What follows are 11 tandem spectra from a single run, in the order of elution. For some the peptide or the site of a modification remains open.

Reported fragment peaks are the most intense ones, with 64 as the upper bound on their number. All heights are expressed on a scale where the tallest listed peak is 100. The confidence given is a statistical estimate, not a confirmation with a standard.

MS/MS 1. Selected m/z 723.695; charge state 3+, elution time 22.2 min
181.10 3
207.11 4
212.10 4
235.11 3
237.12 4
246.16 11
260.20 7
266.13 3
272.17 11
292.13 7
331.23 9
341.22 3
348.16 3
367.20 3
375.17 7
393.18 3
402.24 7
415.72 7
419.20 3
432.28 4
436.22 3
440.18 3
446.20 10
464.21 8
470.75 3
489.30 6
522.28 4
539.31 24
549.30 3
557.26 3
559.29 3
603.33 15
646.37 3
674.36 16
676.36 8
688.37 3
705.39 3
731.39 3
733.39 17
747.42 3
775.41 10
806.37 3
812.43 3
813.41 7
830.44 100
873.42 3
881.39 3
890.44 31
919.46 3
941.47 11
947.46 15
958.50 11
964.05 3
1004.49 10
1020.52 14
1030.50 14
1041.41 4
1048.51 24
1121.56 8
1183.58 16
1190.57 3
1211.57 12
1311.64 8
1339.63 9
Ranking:
1. RTITMATN[Deamidated]GTYQPGHHQVR, confident, 99%
Modifications: deamidation on N8
Backbone bonds with an ion: 12 of 18
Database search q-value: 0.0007
Fragment annotation: [(402.24, "y3"), (539.31, "y4"), (676.36, "y5"), (733.39, "y6"), (367.20, "y6++"), (830.44, "y7"), (415.72, "y7++"), (958.50, "y8"), (1121.56, "y9"), (603.33, "b5"), (674.36, "b6"), (775.41, "b7"), (890.44, "b8"), (947.46, "b9"), (1048.51, "b10"), (1211.57, "b11"), (1339.63, "b12"), (522.28, "y4-NH3"), (813.41, "y7-NH3"), (941.47, "y8-NH3"), (873.42, "b8-NH3"), (1030.50, "b10-H2O"), (646.37, "a6"), (747.42, "a7"), (1020.52, "a10"), (1183.58, "a11"), (1311.64, "a12"), (266.13, "internal-HQ"), (292.13, "internal-YQ"), (375.17, "internal-TYQ-H2O"), (393.18, "internal-TYQ"), (446.20, "internal-YQPG")]

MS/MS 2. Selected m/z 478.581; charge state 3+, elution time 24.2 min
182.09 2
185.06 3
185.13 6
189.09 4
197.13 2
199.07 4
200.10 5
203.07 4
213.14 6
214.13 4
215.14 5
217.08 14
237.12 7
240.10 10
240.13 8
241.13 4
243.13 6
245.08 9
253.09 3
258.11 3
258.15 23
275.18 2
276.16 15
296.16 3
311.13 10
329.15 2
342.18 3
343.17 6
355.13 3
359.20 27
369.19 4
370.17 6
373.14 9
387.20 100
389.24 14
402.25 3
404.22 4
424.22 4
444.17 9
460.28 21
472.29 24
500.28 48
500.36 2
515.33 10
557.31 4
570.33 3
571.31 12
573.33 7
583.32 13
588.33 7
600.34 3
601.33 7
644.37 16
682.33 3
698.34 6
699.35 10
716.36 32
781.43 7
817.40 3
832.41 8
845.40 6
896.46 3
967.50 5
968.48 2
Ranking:
1. RTELTDEQALEK with an M+1 precursor, confident, 99%
Modifications: none
Backbone bonds with an ion: 8 of 11
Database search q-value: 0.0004
Fragment annotation: [(276.16, "y2"), (389.24, "y3"), (460.28, "y4"), (588.33, "y5"), (832.41, "y7"), (387.20, "b3"), (500.28, "b4"), (601.33, "b5"), (716.36, "b6"), (845.40, "b7"), (258.15, "y2-H2O"), (570.33, "y5-H2O"), (571.31, "y5-NH3"), (241.13, "b2-NH3"), (369.19, "b3-H2O"), (370.17, "b3-NH3"), (583.32, "b5-H2O"), (698.34, "b6-H2O"), (359.20, "a3"), (472.29, "a4"), (573.33, "a5"), (817.40, "a7"), (185.13, "internal-AL"), (189.09, "internal-TD-CO"), (197.13, "internal-LT-H2O"), (199.07, "internal-TD-H2O"), (200.10, "internal-QA"), (215.14, "internal-LT"), (217.08, "internal-TD"), (240.10, "internal-EQ-H2O"), (243.13, "internal-EL"), (245.08, "internal-DE"), (258.11, "internal-EQ"), (311.13, "internal-EQA-H2O"), (329.15, "internal-EQA"), (355.13, "internal-DEQ-H2O"), (373.14, "internal-DEQ"), (444.17, "internal-DEQA"), (699.35, "b6-H2O isotope")]

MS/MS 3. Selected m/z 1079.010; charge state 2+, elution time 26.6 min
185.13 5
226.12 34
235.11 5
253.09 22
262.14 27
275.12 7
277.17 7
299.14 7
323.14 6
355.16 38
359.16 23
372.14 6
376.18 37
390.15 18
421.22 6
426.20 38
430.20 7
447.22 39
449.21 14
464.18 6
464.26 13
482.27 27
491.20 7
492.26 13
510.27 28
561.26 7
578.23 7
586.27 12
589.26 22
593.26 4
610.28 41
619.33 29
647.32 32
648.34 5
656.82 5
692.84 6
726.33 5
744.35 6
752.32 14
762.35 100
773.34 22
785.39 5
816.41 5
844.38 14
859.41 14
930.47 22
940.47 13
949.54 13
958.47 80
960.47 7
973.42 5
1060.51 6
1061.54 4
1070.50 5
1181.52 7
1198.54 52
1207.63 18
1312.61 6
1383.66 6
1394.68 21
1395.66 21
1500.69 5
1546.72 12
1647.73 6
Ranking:
1. LASTHHDPVPQEAYYANDK with an M+1 precursor, confident, 99%
Modifications: none
Backbone bonds with an ion: 13 of 18
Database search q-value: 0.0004
Fragment annotation: [(262.14, "y2"), (376.18, "y3"), (447.22, "y4"), (610.28, "y5"), (773.34, "y6"), (844.38, "y7"), (973.42, "y8"), (1198.54, "y10"), (185.13, "b2"), (510.27, "b5"), (647.32, "b6"), (762.35, "b7"), (859.41, "b8"), (958.47, "b9"), (656.82, "b12++"), (1383.66, "b13"), (1546.72, "b14"), (359.16, "y3-NH3"), (430.20, "y4-NH3"), (593.26, "y5-NH3"), (1181.52, "y10-NH3"), (492.26, "b5-H2O"), (744.35, "b7-H2O"), (940.47, "b9-H2O"), (482.27, "a5"), (619.33, "a6"), (930.47, "a9"), (226.12, "internal-PQ"), (235.11, "internal-AY"), (253.09, "internal-HD"), (275.12, "internal-HH"), (355.16, "internal-PQE"), (390.15, "internal-HHD"), (426.20, "internal-PQEA"), (449.21, "internal-HDPV"), (464.18, "internal-YAND"), (491.20, "internal-THHD"), (589.26, "internal-PQEAY"), (752.32, "internal-PQEAYY")]

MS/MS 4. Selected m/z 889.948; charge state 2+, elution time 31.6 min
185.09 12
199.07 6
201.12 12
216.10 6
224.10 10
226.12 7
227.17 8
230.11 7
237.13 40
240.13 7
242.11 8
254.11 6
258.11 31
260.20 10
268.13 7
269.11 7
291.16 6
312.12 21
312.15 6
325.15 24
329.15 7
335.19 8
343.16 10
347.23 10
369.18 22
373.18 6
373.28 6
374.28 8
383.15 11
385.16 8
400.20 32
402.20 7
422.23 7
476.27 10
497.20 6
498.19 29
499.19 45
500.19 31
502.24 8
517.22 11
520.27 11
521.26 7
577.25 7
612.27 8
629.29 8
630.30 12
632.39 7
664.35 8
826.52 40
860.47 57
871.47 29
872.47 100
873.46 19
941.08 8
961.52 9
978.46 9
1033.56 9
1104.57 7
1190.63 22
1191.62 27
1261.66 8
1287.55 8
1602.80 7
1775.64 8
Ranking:
1. SSPSGTASAATPSTVESIK with an M+1 precursor, fairly confident, 90%
Modifications: none
Backbone bonds with an ion: 7 of 18
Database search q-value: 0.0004
Fragment annotation: [(260.20, "y2"), (347.23, "y3"), (476.27, "y4"), (860.47, "y8"), (961.52, "y9"), (1190.63, "y12"), (1261.66, "y13"), (517.22, "b6"), (254.11, "b3-H2O")]

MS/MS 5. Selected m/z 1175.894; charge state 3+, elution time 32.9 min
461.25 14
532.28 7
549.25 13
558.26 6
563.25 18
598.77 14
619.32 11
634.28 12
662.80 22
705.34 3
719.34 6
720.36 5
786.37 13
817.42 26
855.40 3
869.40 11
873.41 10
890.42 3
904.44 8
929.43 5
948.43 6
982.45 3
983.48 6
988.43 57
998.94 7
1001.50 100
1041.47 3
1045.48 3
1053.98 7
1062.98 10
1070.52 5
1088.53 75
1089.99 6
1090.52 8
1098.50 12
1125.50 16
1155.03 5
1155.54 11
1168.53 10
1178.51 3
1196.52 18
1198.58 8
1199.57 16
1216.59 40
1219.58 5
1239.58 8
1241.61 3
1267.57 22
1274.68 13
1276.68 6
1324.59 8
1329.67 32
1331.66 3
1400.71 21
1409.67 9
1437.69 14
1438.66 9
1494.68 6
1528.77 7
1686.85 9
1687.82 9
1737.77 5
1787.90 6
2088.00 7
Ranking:
1. DASQRVESDHAAGLGGGETGTQALQSPSPTSAGGTAR with an M+1 precursor, confident, 99%
Modifications: none
Backbone bonds with an ion: 25 of 36
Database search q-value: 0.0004
Fragment annotation: [(461.25, "y5"), (532.28, "y6"), (619.32, "y7"), (720.36, "y8"), (817.42, "y9"), (904.44, "y10"), (1001.50, "y11"), (1088.53, "y12"), (1216.59, "y13"), (1329.67, "y14"), (1400.71, "y15"), (1528.77, "y16"), (1686.85, "y18"), (1787.90, "y19"), (2088.00, "y23"), (558.26, "b5"), (786.37, "b7"), (873.41, "b8"), (988.43, "b9"), (1125.50, "b10"), (563.25, "b10++"), (1196.52, "b11"), (598.77, "b11++"), (1267.57, "b12"), (634.28, "b12++"), (1324.59, "b13"), (662.80, "b13++"), (1437.69, "b14"), (719.34, "b14++"), (1494.68, "b15"), (1737.77, "b18"), (869.40, "b18++"), (948.43, "b20++"), (998.94, "b21++"), (1062.98, "b22++"), (1098.50, "b23++"), (1155.03, "b24++"), (983.48, "y11-H2O"), (1070.52, "y12-H2O"), (1198.58, "y13-H2O"), (1199.57, "y13-NH3"), (855.40, "b8-H2O"), (1178.51, "b11-H2O"), (1053.98, "b22-H2O++"), (1089.99, "b23-NH3++"), (1168.53, "a11"), (1239.58, "a12"), (1409.67, "a14"), (1155.54, "b24++ isotope")]

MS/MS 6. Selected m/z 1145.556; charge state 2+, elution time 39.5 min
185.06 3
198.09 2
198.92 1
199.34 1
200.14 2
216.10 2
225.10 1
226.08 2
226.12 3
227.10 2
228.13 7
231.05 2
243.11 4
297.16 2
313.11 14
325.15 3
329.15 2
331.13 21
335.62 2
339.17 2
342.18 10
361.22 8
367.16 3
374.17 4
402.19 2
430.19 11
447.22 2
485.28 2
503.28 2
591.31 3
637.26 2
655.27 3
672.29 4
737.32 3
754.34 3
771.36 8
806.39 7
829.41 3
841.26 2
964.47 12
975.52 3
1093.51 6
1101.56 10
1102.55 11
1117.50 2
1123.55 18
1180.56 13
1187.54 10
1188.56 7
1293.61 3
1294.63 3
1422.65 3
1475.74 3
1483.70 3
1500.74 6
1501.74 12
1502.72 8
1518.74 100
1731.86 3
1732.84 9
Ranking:
1. DSQVQNVPQLSEASTNTESVR with an M+1 precursor, confident, 99%
Modifications: none
Backbone bonds with an ion: 12 of 20
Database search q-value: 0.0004
Fragment annotation: [(361.22, "y3"), (591.31, "y5"), (806.39, "y7"), (964.47, "y9"), (1093.51, "y10"), (1180.56, "y11"), (1293.61, "y12"), (1518.74, "y14"), (1731.86, "y16"), (331.13, "b3"), (430.19, "b4"), (672.29, "b6"), (771.36, "b7"), (1483.70, "b14"), (1500.74, "y14-H2O"), (185.06, "b2-H2O"), (313.11, "b3-H2O"), (655.27, "b6-NH3"), (754.34, "b7-NH3"), (198.09, "internal-SQ-H2O"), (200.14, "internal-QV-CO"), (216.10, "internal-SQ"), (226.12, "internal-PQ"), (228.13, "internal-QV"), (243.11, "internal-QN"), (342.18, "internal-VQN"), (374.17, "internal-ASTN"), (1294.63, "y12 isotope"), (1501.74, "y14-H2O isotope")]

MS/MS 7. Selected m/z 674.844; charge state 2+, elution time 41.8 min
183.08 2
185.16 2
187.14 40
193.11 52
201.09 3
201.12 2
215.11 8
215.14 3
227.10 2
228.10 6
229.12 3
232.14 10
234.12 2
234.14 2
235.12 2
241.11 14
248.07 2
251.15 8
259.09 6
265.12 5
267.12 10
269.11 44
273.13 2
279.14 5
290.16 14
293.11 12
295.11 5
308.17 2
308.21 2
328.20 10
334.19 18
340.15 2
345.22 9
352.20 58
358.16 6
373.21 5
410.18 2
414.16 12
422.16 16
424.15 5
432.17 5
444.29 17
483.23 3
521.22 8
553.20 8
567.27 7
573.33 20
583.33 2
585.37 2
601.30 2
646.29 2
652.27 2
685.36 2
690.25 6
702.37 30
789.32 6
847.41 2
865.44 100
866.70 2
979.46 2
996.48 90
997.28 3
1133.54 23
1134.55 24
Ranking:
1. TIHMYEEVIGR with an M+1 precursor, confident, 99%
Modifications: none
Backbone bonds with an ion: 8 of 10
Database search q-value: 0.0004
Fragment annotation: [(232.14, "y2"), (345.22, "y3"), (444.29, "y4"), (573.33, "y5"), (702.37, "y6"), (865.44, "y7"), (996.48, "y8"), (1133.54, "y9"), (567.27, "y9++"), (215.14, "b2"), (352.20, "b3"), (483.23, "b4"), (215.11, "y2-NH3"), (328.20, "y3-NH3"), (685.36, "y6-NH3"), (979.46, "y8-NH3"), (334.19, "b3-H2O"), (187.14, "a2"), (201.12, "internal-EV-CO"), (229.12, "internal-EV"), (241.11, "internal-HM-CO"), (251.15, "internal-IH"), (259.09, "internal-EE"), (265.12, "internal-YE-CO"), (267.12, "internal-MY-CO"), (269.11, "internal-HM"), (293.11, "internal-YE"), (295.11, "internal-MY"), (340.15, "internal-EEV-H2O"), (358.16, "internal-EEV"), (422.16, "internal-YEE"), (424.15, "internal-MYE"), (432.17, "internal-HMY"), (521.22, "internal-YEEV"), (553.20, "internal-MYEE"), (1134.55, "y9 isotope")]

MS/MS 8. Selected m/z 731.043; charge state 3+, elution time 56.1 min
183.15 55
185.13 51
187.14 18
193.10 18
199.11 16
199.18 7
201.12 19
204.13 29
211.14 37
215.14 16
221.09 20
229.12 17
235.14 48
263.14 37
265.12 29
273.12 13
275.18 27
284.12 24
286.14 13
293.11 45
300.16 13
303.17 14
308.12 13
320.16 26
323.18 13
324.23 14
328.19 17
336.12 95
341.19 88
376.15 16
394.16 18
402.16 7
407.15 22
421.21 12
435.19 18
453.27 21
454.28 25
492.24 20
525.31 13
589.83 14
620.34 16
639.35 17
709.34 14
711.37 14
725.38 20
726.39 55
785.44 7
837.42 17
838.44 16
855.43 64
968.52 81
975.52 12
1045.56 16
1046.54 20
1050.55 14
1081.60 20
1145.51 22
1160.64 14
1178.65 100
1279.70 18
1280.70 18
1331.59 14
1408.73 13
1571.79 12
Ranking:
1. ALDGYVYETPIIESNALHGK with an M+1 precursor, confident, 99%
Modifications: none
Backbone bonds with an ion: 15 of 19
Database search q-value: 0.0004
Fragment annotation: [(204.13, "y2"), (341.19, "y3"), (454.28, "y4"), (525.31, "y5"), (639.35, "y6"), (726.39, "y7"), (855.43, "y8"), (968.52, "y9"), (1081.60, "y10"), (1178.65, "y11"), (589.83, "y11++"), (1279.70, "y12"), (1408.73, "y13"), (1571.79, "y14"), (185.13, "b2"), (300.16, "b3"), (323.18, "y3-H2O"), (837.42, "y8-H2O"), (1160.64, "y11-H2O"), (273.12, "internal-SNA"), (286.14, "internal-LDG"), (320.16, "internal-GYV"), (324.23, "internal-PII"), (336.12, "internal-DGY"), (376.15, "internal-YET-H2O"), (394.16, "internal-YET"), (402.16, "internal-ESNA"), (435.19, "internal-DGYV"), (453.27, "internal-PIIE"), (1280.70, "y12 isotope")]

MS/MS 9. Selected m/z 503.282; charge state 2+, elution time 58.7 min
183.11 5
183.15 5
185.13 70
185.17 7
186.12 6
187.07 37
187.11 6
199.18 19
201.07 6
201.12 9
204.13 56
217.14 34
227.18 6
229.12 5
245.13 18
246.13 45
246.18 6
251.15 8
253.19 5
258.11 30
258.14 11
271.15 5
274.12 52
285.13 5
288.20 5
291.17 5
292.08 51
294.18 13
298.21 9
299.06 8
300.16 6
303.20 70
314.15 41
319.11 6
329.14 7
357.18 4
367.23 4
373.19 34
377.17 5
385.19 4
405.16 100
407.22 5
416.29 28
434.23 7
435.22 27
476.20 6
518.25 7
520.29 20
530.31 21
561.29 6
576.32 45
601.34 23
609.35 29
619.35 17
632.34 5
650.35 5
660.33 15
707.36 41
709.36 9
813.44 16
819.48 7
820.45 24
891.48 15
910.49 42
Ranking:
1. LALMC[Carbamidomethyl]LVGK with an M+1 precursor, fairly confident, 90%
Modifications: carbamidomethylation on C5
Backbone bonds with an ion: 7 of 8
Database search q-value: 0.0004
Fragment annotation: [(204.13, "y2"), (303.20, "y3"), (416.29, "y4"), (576.32, "y5"), (707.36, "y6"), (820.45, "y7"), (891.48, "y8"), (185.13, "b2"), (298.21, "b3"), (186.12, "y2-H2O"), (187.11, "y2-NH3"), (373.19, "internal-C[Carbamidomethyl]LV"), (405.16, "internal-LMC[Carbamidomethyl]"), (476.20, "internal-ALMC[Carbamidomethyl]"), (518.25, "internal-LMC[Carbamidomethyl]L")]

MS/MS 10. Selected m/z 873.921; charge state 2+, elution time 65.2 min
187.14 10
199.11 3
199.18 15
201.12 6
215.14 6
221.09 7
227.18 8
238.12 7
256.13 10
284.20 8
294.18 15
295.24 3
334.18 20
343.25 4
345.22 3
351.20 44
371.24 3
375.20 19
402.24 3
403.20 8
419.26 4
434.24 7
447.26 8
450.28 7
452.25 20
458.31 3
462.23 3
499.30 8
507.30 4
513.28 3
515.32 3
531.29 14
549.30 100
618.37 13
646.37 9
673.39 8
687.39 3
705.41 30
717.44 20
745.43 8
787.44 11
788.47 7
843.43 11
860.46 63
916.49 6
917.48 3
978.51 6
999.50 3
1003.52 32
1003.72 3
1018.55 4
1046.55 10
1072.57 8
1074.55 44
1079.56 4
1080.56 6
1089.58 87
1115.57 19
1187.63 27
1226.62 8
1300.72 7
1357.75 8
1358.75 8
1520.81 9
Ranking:
1. AMSTEFTSAFHTFLR with an M+1 precursor, tentative, 55%
Fragment annotation: [(673.39, "y5"), (978.51, "y8"), (1079.56, "y9"), (1226.62, "y10"), (1080.56, "y9 isotope")]

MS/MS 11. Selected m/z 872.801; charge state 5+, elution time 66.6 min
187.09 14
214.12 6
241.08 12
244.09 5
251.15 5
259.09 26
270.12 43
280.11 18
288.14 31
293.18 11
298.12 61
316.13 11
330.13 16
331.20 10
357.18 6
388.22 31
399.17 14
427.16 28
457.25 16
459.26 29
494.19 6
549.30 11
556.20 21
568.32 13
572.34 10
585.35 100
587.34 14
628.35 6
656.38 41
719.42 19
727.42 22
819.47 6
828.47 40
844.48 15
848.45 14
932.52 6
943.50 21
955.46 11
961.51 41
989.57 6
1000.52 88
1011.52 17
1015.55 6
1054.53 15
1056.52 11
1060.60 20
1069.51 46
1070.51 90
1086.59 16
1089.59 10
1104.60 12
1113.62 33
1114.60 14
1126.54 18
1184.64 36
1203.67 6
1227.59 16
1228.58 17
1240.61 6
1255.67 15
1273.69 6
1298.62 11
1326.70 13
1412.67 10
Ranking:
1. EWEEAINNSPWDHMSHVWQYSDQYAAALGDTAAPGQRK with an M+1 precursor, leaning, 80%
Fragment annotation: [(585.35, "y5"), (293.18, "y5++"), (656.38, "y6"), (727.42, "y7"), (828.47, "y8"), (943.50, "y9"), (1000.52, "y10"), (1184.64, "y12"), (1255.67, "y13"), (628.35, "y13++"), (1326.70, "y14"), (316.13, "b2"), (568.32, "y5-NH3"), (298.12, "b2-H2O"), (427.16, "b3-H2O"), (556.20, "b4-H2O"), (288.14, "a2"), (214.12, "internal-AAA"), (241.08, "internal-EE-H2O"), (244.09, "internal-DQ"), (259.09, "internal-EE"), (330.13, "internal-EEA"), (357.18, "internal-ALGD"), (399.17, "internal-PWD"), (494.19, "internal-QYSD")]

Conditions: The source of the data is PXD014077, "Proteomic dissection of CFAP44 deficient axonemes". Sample from Leishmania mexicana MHOM/GT/2001/U1103. The study asks how loss of the axonemal protein CFAP44 changes the protein composition of the Leishmania mexicana flagellar axoneme. Flagellar skeletons were purified from CFAP44 knockout promastigotes and the parental Cas9 T7 line and compared by label-free quantitative proteomics. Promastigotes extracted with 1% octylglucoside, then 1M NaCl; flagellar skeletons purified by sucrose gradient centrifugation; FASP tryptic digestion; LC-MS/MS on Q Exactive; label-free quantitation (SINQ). Conditions of this sample: strain: MHOM/GT/2001/U1103 Cas9 T7; material: flagellar skeletons (axonemes) of promastigotes; genotype: parental (Cas9 T7); extract: detergent- and salt-insoluble flagellar skeleton fraction. Cleaved with trypsin. Mass spectrometer Q Exactive, fragmentation HCD.